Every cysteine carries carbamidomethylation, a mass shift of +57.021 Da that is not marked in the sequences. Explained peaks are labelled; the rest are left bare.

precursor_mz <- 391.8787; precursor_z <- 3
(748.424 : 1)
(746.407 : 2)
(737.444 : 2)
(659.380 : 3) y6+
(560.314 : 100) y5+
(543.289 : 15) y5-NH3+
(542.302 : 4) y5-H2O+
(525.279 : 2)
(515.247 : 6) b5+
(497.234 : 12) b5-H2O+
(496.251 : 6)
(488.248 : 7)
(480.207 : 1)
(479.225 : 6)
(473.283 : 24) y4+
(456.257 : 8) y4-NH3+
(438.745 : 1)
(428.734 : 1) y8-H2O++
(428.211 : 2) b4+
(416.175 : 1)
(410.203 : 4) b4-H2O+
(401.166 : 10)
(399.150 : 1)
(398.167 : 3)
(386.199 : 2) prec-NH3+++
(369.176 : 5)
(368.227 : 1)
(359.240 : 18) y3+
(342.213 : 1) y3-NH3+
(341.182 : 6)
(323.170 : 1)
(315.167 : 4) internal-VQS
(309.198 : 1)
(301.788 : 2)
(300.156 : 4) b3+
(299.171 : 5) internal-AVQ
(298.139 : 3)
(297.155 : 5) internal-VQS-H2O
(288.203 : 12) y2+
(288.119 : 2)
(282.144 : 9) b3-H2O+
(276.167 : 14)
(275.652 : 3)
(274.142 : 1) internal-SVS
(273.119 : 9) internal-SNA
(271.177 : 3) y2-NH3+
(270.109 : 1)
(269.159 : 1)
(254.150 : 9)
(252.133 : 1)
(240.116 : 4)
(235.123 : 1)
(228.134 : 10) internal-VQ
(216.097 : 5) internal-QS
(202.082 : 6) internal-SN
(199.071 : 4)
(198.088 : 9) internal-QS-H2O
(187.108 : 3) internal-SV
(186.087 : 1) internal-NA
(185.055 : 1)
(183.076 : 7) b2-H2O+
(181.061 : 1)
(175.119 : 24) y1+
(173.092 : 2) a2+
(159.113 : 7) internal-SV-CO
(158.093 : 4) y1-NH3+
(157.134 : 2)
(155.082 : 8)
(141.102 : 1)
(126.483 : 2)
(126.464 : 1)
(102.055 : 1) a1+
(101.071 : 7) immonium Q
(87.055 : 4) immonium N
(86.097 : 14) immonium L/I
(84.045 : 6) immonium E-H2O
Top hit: EAVQSVSNAIR
Chance of being right: 0.99
Not ruled out: none found
Mods: none; Formula: C48H84N16O18; Mass error: -0.6 ppm; Cleavages seen: 8 of 10; Organism: Sordaria macrospora; Order not shown by the fragments: E1-V3

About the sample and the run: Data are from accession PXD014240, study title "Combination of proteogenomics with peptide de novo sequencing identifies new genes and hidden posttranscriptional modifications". organism=Sordaria macrospora. Sample conditions: strain: R19027 (wild type); genotype: wild type; genome: PRJNA391581; material: mycelium; time: 7 days; medium: BMM liquid medium; method: trypsin digestion, pH 8. Enzyme: trypsin.